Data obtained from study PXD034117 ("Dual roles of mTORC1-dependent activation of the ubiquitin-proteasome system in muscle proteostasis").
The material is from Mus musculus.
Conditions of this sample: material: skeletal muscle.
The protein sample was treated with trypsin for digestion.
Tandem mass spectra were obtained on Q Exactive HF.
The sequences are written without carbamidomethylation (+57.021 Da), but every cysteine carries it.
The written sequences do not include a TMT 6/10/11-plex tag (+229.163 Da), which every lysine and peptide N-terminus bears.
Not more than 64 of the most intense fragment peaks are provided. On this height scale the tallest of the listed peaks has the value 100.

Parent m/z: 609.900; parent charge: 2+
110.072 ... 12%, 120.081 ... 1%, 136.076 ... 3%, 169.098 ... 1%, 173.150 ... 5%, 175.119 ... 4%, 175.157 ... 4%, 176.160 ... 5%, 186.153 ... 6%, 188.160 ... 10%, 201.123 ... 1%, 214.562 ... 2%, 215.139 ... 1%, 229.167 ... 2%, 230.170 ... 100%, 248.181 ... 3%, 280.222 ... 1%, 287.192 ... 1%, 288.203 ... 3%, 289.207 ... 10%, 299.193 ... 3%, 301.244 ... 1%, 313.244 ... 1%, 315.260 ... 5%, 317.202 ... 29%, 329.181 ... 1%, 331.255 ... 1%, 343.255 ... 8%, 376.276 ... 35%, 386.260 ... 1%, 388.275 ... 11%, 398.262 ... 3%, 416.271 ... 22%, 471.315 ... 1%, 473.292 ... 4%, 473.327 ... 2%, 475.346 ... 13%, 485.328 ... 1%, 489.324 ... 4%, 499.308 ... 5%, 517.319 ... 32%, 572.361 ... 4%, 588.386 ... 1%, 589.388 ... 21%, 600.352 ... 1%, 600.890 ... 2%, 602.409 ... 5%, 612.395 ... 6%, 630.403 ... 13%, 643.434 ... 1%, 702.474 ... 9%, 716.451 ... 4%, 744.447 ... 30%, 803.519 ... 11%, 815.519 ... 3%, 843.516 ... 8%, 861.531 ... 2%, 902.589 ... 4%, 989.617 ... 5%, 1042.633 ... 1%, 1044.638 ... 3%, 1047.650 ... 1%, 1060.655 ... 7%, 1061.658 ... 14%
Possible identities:
  SVTINVK, 99%
Mods: only the fixed ones; Molecular formula: C49[13C]8H101N11[15N]2O15; Theoretical neutral mass: 1217.7749 Da; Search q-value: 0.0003; Organism: Mus musculus; Neutral mass: 1217.785 Da; Order not fixed by the main ion series: none
Fragment matches:
110.072 ... 12% (?), 120.081 ... 1% (?), 136.076 ... 3% (?), 169.098 ... 1% (?), 173.150 ... 5% (?), 175.119 ... 4% (?), 175.157 ... 4% (?), 176.160 ... 5% (?), 186.153 ... 6% (?), 188.160 ... 10% (?), 201.123 ... 1% (int. VT), 214.562 ... 2% (?), 215.139 ... 1% (int. TI), 229.167 ... 2% (?), 230.170 ... 100% (cleaved tag), 248.181 ... 3% (?), 280.222 ... 1% (?), 287.192 ... 1% (?), 288.203 ... 3% (?), 289.207 ... 10% (a1+), 299.193 ... 3% (?), 301.244 ... 1% (?), 313.244 ... 1% (?), 315.260 ... 5% (?), 317.202 ... 29% (b1+), 329.181 ... 1% (int. TIN), 331.255 ... 1% (?), 343.255 ... 8% (?), 376.276 ... 35% (y1+), 386.260 ... 1% (?), 388.275 ... 11% (a2+), 398.262 ... 3% (b2-H2O+), 416.271 ... 22% (b2+), 471.315 ... 1% (?), 473.292 ... 4% (?), 473.327 ... 2% (?), 475.346 ... 13% (y2+), 485.328 ... 1% (?), 489.324 ... 4% (a3+), 499.308 ... 5% (b3-H2O+), 517.319 ... 32% (b3+), 572.361 ... 4% (y3-NH3+), 588.386 ... 1% (?), 589.388 ... 21% (y3+), 600.352 ... 1% (?), 600.890 ... 2% (prec-H2O++), 602.409 ... 5% (a4+), 612.395 ... 6% (b4-H2O+), 630.403 ... 13% (b4+), 643.434 ... 1% (?), 702.474 ... 9% (y4+), 716.451 ... 4% (a5+), 744.447 ... 30% (b5+), 803.519 ... 11% (y5+), 815.519 ... 3% (a6+), 843.516 ... 8% (b6+), 861.531 ... 2% (?), 902.589 ... 4% (y6+), 989.617 ... 5% (?), 1042.633 ... 1% (?), 1044.638 ... 3% (?), 1047.650 ... 1% (?), 1060.655 ... 7% (?), 1061.658 ... 14% (?)